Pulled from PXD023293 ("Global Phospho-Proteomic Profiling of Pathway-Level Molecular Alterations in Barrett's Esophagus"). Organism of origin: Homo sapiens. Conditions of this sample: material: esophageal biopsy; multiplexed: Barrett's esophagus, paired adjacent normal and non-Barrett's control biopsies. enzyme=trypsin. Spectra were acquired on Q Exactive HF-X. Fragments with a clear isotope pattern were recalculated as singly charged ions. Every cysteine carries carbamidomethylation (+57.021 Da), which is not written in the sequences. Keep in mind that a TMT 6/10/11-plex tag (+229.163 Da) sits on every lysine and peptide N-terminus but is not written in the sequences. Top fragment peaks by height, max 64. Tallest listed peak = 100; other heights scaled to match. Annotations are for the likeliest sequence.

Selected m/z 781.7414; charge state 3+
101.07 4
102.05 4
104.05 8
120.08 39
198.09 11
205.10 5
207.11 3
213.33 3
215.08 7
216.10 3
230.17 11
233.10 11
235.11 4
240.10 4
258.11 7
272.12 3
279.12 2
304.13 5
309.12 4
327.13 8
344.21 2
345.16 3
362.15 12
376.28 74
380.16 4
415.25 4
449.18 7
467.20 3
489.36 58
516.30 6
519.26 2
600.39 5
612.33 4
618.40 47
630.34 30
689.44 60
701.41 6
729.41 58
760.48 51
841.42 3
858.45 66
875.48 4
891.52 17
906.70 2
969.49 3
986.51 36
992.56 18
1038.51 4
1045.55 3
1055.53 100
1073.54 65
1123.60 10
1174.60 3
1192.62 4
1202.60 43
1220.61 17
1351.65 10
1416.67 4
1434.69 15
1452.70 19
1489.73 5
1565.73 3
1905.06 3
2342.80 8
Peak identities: b8-18 (1055.53), y1 (376.28), b6 (858.45), b8 (1073.54), y4 (689.44), b5 (729.41), y2 (489.36), y5 (760.48), y3 (618.40), b9-18 (1202.60), F immonium (120.08), b7 (986.51), b4 (630.34), b11 (1452.70), y7 (992.56), y6 (891.52), b9 (1220.61), b11-18 (1434.69), FMT-18 internal (362.15), intact tag (230.17), MT internal (233.10), TN-18 internal (198.09), b10 (1351.65), y8 (1123.60), M immonium (104.05), EQ internal (258.11), MT-18 internal (215.08), a5 (701.41), b3 (516.30), MT-28 internal (205.10), TMA internal (304.13), y3-18 (600.39), SF internal (235.11), b2 (415.25), EQ-18 internal (240.10), b4-18 (612.33), Q immonium (101.07), E immonium (102.05), a9 (1192.62), FMT internal (380.16), b6-17 (841.42), TN internal (216.10), SF-28 internal (207.11), b7-17 (969.49), a8 (1045.55), AAE internal (272.12), SFMT internal (467.20), b12-18 (1565.73), b1 (344.21), FM internal (279.12)
Suggested sequence: NATNVEQSFMTMAAEIK
Assignment confidence: 99%
Modified residues: only the fixed ones; Theoretical neutral mass: 2342.2016 Da; Share of listed intensity explained: 94%; Bond coverage: 16 of 16; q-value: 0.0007; Precursor neutral mass: 2342.202 Da